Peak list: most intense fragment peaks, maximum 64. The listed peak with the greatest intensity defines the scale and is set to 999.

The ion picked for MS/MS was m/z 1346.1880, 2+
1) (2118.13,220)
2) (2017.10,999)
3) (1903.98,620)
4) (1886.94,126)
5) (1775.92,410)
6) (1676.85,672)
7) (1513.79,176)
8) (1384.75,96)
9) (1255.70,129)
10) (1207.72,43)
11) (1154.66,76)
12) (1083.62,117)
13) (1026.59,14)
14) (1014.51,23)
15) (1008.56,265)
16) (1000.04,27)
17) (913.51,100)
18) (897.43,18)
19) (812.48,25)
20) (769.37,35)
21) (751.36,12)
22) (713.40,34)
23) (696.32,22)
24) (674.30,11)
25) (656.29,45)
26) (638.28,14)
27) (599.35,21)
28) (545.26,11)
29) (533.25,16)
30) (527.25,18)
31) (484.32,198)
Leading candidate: no peptide assigned

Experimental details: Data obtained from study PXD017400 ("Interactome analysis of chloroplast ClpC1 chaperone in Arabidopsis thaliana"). The sample analysed here came from Arabidopsis thaliana. Sample details: material: rosette leaf, StrepTactin affinity eluate. Digestion of the proteins employed trypsin. The experiment used Q Exactive as its mass spectrometer.